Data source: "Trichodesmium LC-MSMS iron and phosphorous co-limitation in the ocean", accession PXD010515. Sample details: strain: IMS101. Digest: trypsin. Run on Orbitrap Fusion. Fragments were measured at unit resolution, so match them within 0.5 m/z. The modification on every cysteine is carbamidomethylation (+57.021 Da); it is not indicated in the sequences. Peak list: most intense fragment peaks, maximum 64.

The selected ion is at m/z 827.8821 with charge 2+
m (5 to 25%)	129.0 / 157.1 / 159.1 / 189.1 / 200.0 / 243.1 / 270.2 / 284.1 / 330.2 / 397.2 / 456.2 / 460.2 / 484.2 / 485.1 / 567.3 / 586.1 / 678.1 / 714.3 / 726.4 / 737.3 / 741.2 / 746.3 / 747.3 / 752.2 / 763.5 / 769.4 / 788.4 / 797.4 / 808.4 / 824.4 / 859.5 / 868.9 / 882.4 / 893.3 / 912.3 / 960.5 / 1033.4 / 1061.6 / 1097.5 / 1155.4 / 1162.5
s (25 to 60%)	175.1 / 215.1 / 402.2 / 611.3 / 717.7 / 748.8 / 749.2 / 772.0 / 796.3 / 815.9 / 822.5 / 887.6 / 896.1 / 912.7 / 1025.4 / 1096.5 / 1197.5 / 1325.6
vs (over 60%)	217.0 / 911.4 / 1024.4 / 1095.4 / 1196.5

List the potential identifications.
1. SELETALDNAASYDR (prob. 0.99)

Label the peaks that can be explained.
y1 (175.1) | y5 (611.3) | y7 (796.3) | y8 (911.4) | y8++ (456.2) | y9 (1024.4) | y10 (1095.4) | y11 (1196.5) | y12 (1325.6) | b2 (217.0) | b3 (330.2) | b8 (859.5) | y1-H2O (157.1) | y8-H2O (893.3) | b7-H2O (726.4) | a2 (189.1) | y7 13C (797.4) | y8 13C (912.3) | y9 13C (1025.4) | y10 13C (1096.5) | y11 13C (1197.5)

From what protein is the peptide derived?
D-alanine--D-alanine ligase (ddl, Q10X06), residues 212 to 226.